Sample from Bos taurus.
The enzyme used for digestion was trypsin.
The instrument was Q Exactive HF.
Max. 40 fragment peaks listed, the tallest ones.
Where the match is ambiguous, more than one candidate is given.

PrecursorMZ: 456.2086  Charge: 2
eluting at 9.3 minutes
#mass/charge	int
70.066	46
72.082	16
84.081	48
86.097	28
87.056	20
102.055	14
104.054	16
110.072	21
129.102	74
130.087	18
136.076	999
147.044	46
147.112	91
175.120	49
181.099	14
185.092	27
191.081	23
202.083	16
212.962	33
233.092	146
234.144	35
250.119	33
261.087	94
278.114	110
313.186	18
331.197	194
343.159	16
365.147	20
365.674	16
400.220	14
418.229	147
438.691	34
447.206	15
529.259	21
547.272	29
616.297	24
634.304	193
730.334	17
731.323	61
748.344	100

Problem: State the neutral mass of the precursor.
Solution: Neutral mass: 910.403 Da; formula: (m/z − 1.00728) × 2.

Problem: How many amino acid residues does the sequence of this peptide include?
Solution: Number of residues: 8.

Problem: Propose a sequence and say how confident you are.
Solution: YNSESPSK (confidence 99%)

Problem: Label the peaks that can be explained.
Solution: {"imm P": 70.066, "imm K-17": 84.081, "imm N": 87.056, "imm E": 102.055, "y1-18": 129.102, "y1-17": 130.087, "imm Y": 136.076, "y1": 147.112, "int(SP)": 185.092, "int(NS)": 202.083, "y2": 234.144, "a2": 250.119, "b2-17": 261.087, "b2": 278.114, "y3-18": 313.186, "y3": 331.197, "b3": 365.147, "y7-18^2+": 365.674, "y4-18": 400.220, "y4": 418.229, "precursor-18^2+": 447.206, "y5-18": 529.259, "y5": 547.272, "y6-18": 616.297, "y6": 634.304, "y7-18": 730.334, "y7-17": 731.323, "y7": 748.344}